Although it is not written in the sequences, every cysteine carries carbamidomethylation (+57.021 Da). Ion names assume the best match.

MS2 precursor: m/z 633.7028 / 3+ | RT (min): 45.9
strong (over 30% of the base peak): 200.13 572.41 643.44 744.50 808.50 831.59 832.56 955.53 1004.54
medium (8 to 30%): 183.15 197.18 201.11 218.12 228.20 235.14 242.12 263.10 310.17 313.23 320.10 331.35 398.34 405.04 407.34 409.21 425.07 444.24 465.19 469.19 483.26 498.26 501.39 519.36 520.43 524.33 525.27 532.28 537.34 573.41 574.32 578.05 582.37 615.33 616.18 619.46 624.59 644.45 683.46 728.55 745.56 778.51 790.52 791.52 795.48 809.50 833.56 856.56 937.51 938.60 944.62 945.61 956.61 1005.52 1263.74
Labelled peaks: 200.13 (a2 or y2-H2O), 218.12 (y2), 228.20 (b2), 313.23 (y3-H2O), 331.35 (y3), 407.34 (y9-H2O 2+ or b4-NH3), 444.24 (y4), 519.36 (b5-H2O), 537.34 (b5), 572.41 (y6), 573.41 (y6 iso1), 619.46 (b6-NH3), 643.44 (y7), 644.45 (y7 iso1), 728.55 (b15 2+), 744.50 (y8), 745.56 (y8 iso1), 790.52 (b8-H2O), 808.50 (b8), 809.50 (b8 iso1), 831.59 (y9), 832.56 (y9 iso1), 937.51 (b9-H2O), 944.62 (y10), 945.61 (y10 iso1), 955.53 (b9), 956.61 (b9 iso1), 1263.74 (y13)
Rank 1: QVPVLVDGFISTAGALIAK, very strong, 99%
Mods: none; Formula: C88H147N21O25; Precursor error: -0.6 ppm; Explained intensity: 60%; Bond coverage: 12 of 18; Observed mass: 1898.087 Da; Order not fixed by the main ion series: Q1-V2, P3-L5, D7-G8, G14-A15, A18-K19

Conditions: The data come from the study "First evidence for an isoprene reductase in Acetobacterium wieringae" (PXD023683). Pooled cell aggregates bead-beaten, 30 kDa filter washed, FASP with DTT/iodoacetamide and trypsin; nanoLC C18 30 min gradient, Orbitrap Fusion Lumos positive ESI data-dependent acquisition, label-free. Peptides were generated by digestion with trypsin. Note that the data were acquired on Orbitrap Fusion Lumos with HCD fragmentation. Expect fragment mass errors of up to 0.5 m/z.